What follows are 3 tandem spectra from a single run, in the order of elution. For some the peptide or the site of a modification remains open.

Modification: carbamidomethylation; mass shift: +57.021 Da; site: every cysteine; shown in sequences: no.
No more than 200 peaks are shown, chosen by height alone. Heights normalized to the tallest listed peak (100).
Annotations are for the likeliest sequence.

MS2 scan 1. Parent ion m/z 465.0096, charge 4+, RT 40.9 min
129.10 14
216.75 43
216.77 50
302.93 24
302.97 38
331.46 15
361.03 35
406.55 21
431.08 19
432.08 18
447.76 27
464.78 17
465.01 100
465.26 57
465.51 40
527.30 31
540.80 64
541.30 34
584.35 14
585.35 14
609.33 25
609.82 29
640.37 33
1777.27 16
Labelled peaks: y7 2+ at 447.76, y9 2+ +GE at 540.80, y10 2+ +H at 609.33, y10 3+ at 406.55, b4 at 527.30, b5 +L at 640.37, parent 4+ at 465.01, parent 4+ 13C at 465.26, parent 4+ 13C2 at 465.51, y9 2+ 13C at 541.30
Top hit: RLEQLHGELRELHAR [probable]

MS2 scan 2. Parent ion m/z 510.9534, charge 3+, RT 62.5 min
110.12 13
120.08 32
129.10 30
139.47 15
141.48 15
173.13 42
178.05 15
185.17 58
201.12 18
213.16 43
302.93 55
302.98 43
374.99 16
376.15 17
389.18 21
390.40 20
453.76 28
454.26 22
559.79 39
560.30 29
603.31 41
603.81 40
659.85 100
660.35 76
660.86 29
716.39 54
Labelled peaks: y7 2+ at 453.76, y9 2+ +PD at 559.79, y10 2+ +S at 603.31, y11 2+ +L at 659.85, y12 2+ +L at 716.39, b2 +VL at 213.16, a2 at 185.17, int(LS-CO) at 173.13, int(LS) at 201.12, int(PDY) at 376.15, y7 2+ 13C at 454.26, y9 2+ 13C at 560.30, y10 2+ 13C at 603.81, y11 2+ 13C at 660.35, y11 2+ 13C2 at 660.86
Top hit: VLLSPDYLPAMRR [probable]

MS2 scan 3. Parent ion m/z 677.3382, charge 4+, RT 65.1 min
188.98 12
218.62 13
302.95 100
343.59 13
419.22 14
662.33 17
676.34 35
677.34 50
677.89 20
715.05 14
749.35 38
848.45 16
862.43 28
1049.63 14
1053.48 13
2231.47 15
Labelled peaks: y4 at 419.22, y6 +GW at 662.33, y7 +S at 749.35, y8 +I at 862.43, parent 4+ at 677.34
Top hit: VATVSLPRSCAAAGTECLISGWGNTK [possible]

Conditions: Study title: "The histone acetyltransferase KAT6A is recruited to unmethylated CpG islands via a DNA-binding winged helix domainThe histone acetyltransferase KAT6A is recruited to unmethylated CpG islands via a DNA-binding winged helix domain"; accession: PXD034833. The specimen is from Homo sapiens. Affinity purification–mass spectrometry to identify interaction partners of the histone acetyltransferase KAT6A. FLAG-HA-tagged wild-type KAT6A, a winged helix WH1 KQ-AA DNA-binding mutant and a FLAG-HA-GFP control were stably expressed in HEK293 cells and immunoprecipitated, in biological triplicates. Proteins were cut into peptides with trypsin. Instrument = Q Exactive HF; fragmentation = HCD.